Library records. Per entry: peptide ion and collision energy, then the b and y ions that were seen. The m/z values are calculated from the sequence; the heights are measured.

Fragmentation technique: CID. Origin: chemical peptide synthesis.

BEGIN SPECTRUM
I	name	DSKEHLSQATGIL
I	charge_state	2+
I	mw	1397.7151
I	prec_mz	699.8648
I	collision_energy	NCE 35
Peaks
203.066 -> I=1 (b2)
245.186 -> I=11 (y2)
302.207 -> I=8 (y3)
331.161 -> I=5 (b3)
355.677 -> I=3 (b6^2+)
399.193 -> I=2 (b7^2+)
403.255 -> I=22 (y4)
460.204 -> I=23 (b4)
463.222 -> I=4 (b8^2+)
470.267 -> I=14 (y9^2+)
474.292 -> I=26 (y5)
498.741 -> I=13 (b9^2+)
534.788 -> I=8 (y10^2+)
549.265 -> I=66 (b10^2+)
577.775 -> I=210 (b11^2+)
597.263 -> I=72 (b5)
598.835 -> I=48 (y11^2+)
602.351 -> I=45 (y6)
634.318 -> I=1000 (b12^2+)
642.351 -> I=124 (y12^2+)
689.383 -> I=74 (y7)
710.347 -> I=114 (b6)
797.379 -> I=55 (b7)
802.467 -> I=31 (y8)
925.437 -> I=97 (b8)
939.526 -> I=38 (y9)
996.474 -> I=110 (b9)
1068.568 -> I=21 (y10)
1097.522 -> I=60 (b10)
1154.544 -> I=44 (b11)
1196.663 -> I=2 (y11)
1267.628 -> I=6 (b12)
END SPECTRUM

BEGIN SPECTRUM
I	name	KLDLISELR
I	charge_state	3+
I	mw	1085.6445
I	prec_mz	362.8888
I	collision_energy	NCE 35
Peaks
121.597 -> I=2 (b2^2+)
175.119 -> I=24 (y1)
209.126 -> I=8 (y3^2+)
242.186 -> I=2 (b2)
252.642 -> I=378 (y4^2+)
288.203 -> I=80 (y2)
292.194 -> I=475 (b5^2+)
309.184 -> I=18 (y5^2+)
335.710 -> I=113 (b6^2+)
357.213 -> I=423 (b3)
400.232 -> I=24 (b7^2+)
417.246 -> I=76 (y3)
423.240 -> I=4 (y7^2+)
456.774 -> I=23 (b8^2+)
470.297 -> I=533 (b4)
479.782 -> I=10 (y8^2+)
504.278 -> I=1000 (y4)
583.381 -> I=209 (b5)
617.362 -> I=2 (y5)
670.413 -> I=13 (b6)
799.456 -> I=1 (b7)
END SPECTRUM

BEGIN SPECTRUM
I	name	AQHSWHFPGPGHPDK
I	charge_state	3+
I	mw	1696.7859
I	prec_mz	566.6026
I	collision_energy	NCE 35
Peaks
169.085 -> I=8 (b3^2+)
180.100 -> I=12 (y3^2+)
200.103 -> I=50 (b2)
262.140 -> I=100 (y2)
277.140 -> I=30 (y5^2+)
325.666 -> I=41 (y6^2+)
337.162 -> I=52 (b3)
354.177 -> I=59 (y7^2+)
359.193 -> I=117 (y3)
374.170 -> I=189 (b6^2+)
402.704 -> I=439 (y8^2+)
424.194 -> I=39 (b4)
447.704 -> I=1000 (b7^2+)
476.238 -> I=153 (y9^2+)
496.230 -> I=137 (b8^2+)
496.251 -> I=137 (y4)
544.767 -> I=225 (y10^2+)
553.273 -> I=15 (y5)
573.267 -> I=5 (b10^2+)
601.778 -> I=19 (b11^2+)
610.273 -> I=33 (b5)
637.807 -> I=32 (y11^2+)
650.326 -> I=79 (y6)
670.308 -> I=170 (b12^2+)
707.347 -> I=106 (y7)
747.332 -> I=129 (b6)
749.852 -> I=262 (y13^2+)
776.347 -> I=119 (b14^2+)
804.400 -> I=587 (y8)
894.401 -> I=157 (b7)
951.468 -> I=40 (y9)
991.453 -> I=6 (b8)
1048.475 -> I=5 (b9)
1088.527 -> I=3 (y10)
END SPECTRUM

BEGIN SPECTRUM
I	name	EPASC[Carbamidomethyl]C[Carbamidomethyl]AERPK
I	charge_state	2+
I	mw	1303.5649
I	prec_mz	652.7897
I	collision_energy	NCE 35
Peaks
227.103 -> I=9 (b2)
244.166 -> I=406 (y2)
385.172 -> I=47 (b4)
400.267 -> I=701 (y3)
460.707 -> I=76 (y7^2+)
504.223 -> I=248 (y8^2+)
529.309 -> I=230 (y4)
539.742 -> I=525 (y9^2+)
545.202 -> I=81 (b5)
588.268 -> I=1000 (y10^2+)
600.346 -> I=342 (y5)
705.233 -> I=22 (b6)
760.377 -> I=275 (y6)
776.270 -> I=53 (b7)
905.313 -> I=284 (b8)
920.408 -> I=178 (y7)
1007.440 -> I=205 (y8)
1061.414 -> I=235 (b9)
1078.477 -> I=111 (y9)
1158.467 -> I=14 (b10)
1175.530 -> I=20 (y10)
END SPECTRUM

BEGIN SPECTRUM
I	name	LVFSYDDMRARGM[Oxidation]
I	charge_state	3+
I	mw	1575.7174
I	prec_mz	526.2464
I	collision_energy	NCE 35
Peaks
166.053 -> I=1 (y1)
190.092 -> I=1 (y3^2+)
213.160 -> I=51 (b2)
223.075 -> I=1 (y2)
303.661 -> I=1 (y5^2+)
360.228 -> I=6 (b3)
369.181 -> I=27 (y6^2+)
379.176 -> I=1 (y3)
426.694 -> I=6 (y7^2+)
447.260 -> I=4 (b4)
450.213 -> I=4 (y4)
484.208 -> I=6 (y8^2+)
564.263 -> I=1 (b9^2+)
565.740 -> I=16 (y9^2+)
606.314 -> I=7 (y5)
609.255 -> I=70 (y10^2+)
677.832 -> I=1 (b11^2+)
682.790 -> I=1000 (y11^2+)
706.343 -> I=2 (b12^2+)
725.350 -> I=1 (b6)
732.324 -> I=18 (y12^2+)
737.355 -> I=2 (y6)
840.377 -> I=5 (b7)
852.381 -> I=8 (y7)
967.408 -> I=1 (y8)
END SPECTRUM

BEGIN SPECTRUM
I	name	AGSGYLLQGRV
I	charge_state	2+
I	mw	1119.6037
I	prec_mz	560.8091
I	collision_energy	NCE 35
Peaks
216.098 -> I=32 (b3)
273.119 -> I=38 (b4)
274.187 -> I=54 (y2)
331.209 -> I=654 (y3)
343.221 -> I=14 (y6^2+)
424.753 -> I=37 (y7^2+)
436.183 -> I=285 (b5)
453.264 -> I=43 (y8^2+)
459.267 -> I=717 (y4)
496.780 -> I=204 (y9^2+)
502.270 -> I=1000 (b10^2+)
525.291 -> I=102 (y10^2+)
549.267 -> I=334 (b6)
572.352 -> I=817 (y5)
662.351 -> I=305 (b7)
685.436 -> I=771 (y6)
790.409 -> I=268 (b8)
847.431 -> I=30 (b9)
848.499 -> I=161 (y7)
905.520 -> I=91 (y8)
992.552 -> I=22 (y9)
1003.532 -> I=15 (b10)
1049.574 -> I=3 (y10)
END SPECTRUM

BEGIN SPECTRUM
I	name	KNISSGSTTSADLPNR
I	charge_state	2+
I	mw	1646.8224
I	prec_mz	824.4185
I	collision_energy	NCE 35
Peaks
243.145 -> I=8 (b2)
289.162 -> I=5 (y2)
356.229 -> I=37 (b3)
386.215 -> I=213 (y3)
388.201 -> I=3 (b8^2+)
437.225 -> I=2 (y8^2+)
443.261 -> I=38 (b4)
482.241 -> I=44 (b10^2+)
487.749 -> I=2 (y9^2+)
499.299 -> I=1000 (y4)
530.293 -> I=30 (b5)
531.265 -> I=10 (y10^2+)
575.273 -> I=4 (b12^2+)
587.315 -> I=18 (b6)
603.291 -> I=4 (y12^2+)
614.326 -> I=99 (y5)
646.807 -> I=14 (y13^2+)
674.347 -> I=34 (b7)
680.341 -> I=8 (b14^2+)
685.363 -> I=60 (y6)
703.350 -> I=11 (y14^2+)
737.363 -> I=7 (b15^2+)
760.371 -> I=94 (y15^2+)
772.395 -> I=121 (y7)
775.394 -> I=37 (b8)
873.442 -> I=136 (y8)
876.442 -> I=44 (b9)
963.474 -> I=30 (b10)
974.490 -> I=132 (y9)
1034.511 -> I=44 (b11)
1061.522 -> I=93 (y10)
1118.544 -> I=174 (y11)
1149.538 -> I=751 (b12)
1205.576 -> I=193 (y12)
1262.622 -> I=153 (b13)
1292.608 -> I=325 (y13)
1359.675 -> I=4 (b14)
1405.692 -> I=100 (y14)
1473.718 -> I=15 (b15)
1519.735 -> I=117 (y15)
END SPECTRUM

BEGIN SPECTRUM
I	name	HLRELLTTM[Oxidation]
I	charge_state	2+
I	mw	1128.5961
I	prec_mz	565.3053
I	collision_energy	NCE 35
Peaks
166.053 -> I=251 (y1)
251.150 -> I=189 (b2)
267.101 -> I=432 (y2)
325.193 -> I=20 (b5^2+)
368.149 -> I=323 (y3)
381.735 -> I=76 (b6^2+)
407.251 -> I=105 (b3)
432.259 -> I=210 (b7^2+)
440.234 -> I=6 (y7^2+)
481.233 -> I=208 (y4)
482.782 -> I=798 (b8^2+)
496.776 -> I=18 (y8^2+)
536.294 -> I=118 (b4)
594.317 -> I=41 (y5)
649.378 -> I=385 (b5)
723.359 -> I=36 (y6)
762.462 -> I=1000 (b6)
863.510 -> I=482 (b7)
879.460 -> I=308 (y7)
964.557 -> I=709 (b8)
992.544 -> I=139 (y8)
END SPECTRUM

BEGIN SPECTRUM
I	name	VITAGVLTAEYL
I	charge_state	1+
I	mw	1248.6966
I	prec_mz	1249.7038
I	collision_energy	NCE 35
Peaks
385.245 -> I=1 (b4)
424.208 -> I=25 (y3)
442.266 -> I=18 (b5)
495.245 -> I=13 (y4)
541.334 -> I=37 (b6)
596.293 -> I=57 (y5)
654.419 -> I=90 (b7)
709.377 -> I=75 (y6)
755.466 -> I=79 (b8)
808.445 -> I=260 (y7)
826.503 -> I=156 (b9)
865.467 -> I=33 (y8)
936.504 -> I=36 (y9)
955.546 -> I=596 (b10)
1037.551 -> I=79 (y10)
1118.609 -> I=1000 (b11)
1150.635 -> I=1 (y11)
END SPECTRUM

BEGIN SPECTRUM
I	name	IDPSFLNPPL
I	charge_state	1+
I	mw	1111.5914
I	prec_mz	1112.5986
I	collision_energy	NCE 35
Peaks
326.171 -> I=55 (b3)
326.207 -> I=55 (y3)
413.203 -> I=5 (b4)
440.250 -> I=43 (y4)
553.334 -> I=16 (y5)
560.271 -> I=24 (b5)
673.356 -> I=51 (b6)
700.403 -> I=9 (y6)
787.398 -> I=1000 (b7)
787.435 -> I=1000 (y7)
884.451 -> I=276 (b8)
884.488 -> I=276 (y8)
981.504 -> I=120 (b9)
999.515 -> I=36 (y9)
END SPECTRUM